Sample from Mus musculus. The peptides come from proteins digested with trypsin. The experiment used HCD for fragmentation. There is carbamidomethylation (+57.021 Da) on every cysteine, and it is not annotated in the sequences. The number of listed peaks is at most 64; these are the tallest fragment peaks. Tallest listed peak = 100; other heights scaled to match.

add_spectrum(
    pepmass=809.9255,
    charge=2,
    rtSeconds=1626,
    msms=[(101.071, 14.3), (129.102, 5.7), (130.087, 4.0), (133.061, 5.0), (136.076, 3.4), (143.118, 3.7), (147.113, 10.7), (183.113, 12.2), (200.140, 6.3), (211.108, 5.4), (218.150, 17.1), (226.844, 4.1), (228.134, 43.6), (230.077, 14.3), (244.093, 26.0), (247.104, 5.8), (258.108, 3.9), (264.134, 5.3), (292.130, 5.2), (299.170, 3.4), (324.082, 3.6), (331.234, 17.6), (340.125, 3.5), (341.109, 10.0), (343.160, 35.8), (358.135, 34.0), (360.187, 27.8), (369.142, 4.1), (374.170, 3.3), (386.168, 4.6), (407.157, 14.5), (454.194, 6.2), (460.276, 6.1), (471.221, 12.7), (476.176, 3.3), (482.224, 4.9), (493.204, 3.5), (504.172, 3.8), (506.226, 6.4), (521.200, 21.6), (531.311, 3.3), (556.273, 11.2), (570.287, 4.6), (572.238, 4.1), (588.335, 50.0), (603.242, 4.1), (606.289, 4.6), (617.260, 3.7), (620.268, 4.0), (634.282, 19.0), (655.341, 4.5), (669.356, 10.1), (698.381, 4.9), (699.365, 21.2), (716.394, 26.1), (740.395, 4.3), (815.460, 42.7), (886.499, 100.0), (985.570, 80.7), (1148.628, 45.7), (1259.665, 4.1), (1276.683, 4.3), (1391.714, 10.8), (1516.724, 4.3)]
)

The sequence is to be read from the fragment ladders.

Precursor m/z 809.9255 at 2+ works out to 1617.836 Da neutral mass.

Here is the y series, read from the C-terminus and starting from water plus a proton (19.018):
y1 147.113: +128.095 = K
y2 218.150: +71.037 = A
y3 331.234: +113.084 = L/I
y4 460.276: +129.042 = E
y5 531.311: +71.035 = A
y6 588.335: +57.024 = G
y7 716.394: +128.059 = Q
y8 815.460: +99.066 = V
y9 886.499: +71.039 = A
y10 985.570: +99.071 = V
y11 1148.628: +163.058 = Y
y12 1276.683: +128.055 = Q
y13 1391.714: +115.031 = D
From the last y ion to the intact peptide (MH+): 227.13 = a gap that may be A + R, or L/I + N, or Q + V (this step gives no order)

b series, reading in from the N-terminus, initial value a proton (1.007):
b2 228.134: +227.127 = a gap that may be A + R, or L/I + N, or Q + V (this step gives no order)
b3 343.160: +115.026 = D
b4 471.221: +128.061 = Q
b5 634.282: +163.061 = Y

Sequence with mass gaps: <227.127>DQYVAVQGAELAK. Any L could be I.

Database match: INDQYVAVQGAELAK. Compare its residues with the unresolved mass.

IN accounts for the 227.127 gap (calc. 227.127).
Total: 1617.836 Da calculated, 1617.836 Da from the precursor.

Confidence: very high
Assignments:
y1	147.113
y2	218.150
y3	331.234
y4	460.276
y5	531.311
y6	588.335
y7	716.394
y8	815.460
y9	886.499
y10	985.570
y11	1148.628
y12	1276.683
y13	1391.714
b2	228.134
b3	343.160
b4	471.221
b5	634.282
y1-H2O	129.102
y1-NH3	130.087
y7-H2O	698.381
y7-NH3	699.365
y12-NH3	1259.665
b2-NH3	211.108
b4-NH3	454.194
b5-NH3	617.260
a2	200.140
a5	606.289
int. ND	230.077
int. DQ	244.093
int. GAE	258.108
int. QY-CO	264.134
int. QY	292.130
int. AVQ	299.170
int. NDQ	358.135
int. QGAE	386.168
int. DQY	407.157
int. DQYV	506.226
int. NDQY	521.200
Imm-Q	101.071
Imm-Y	136.076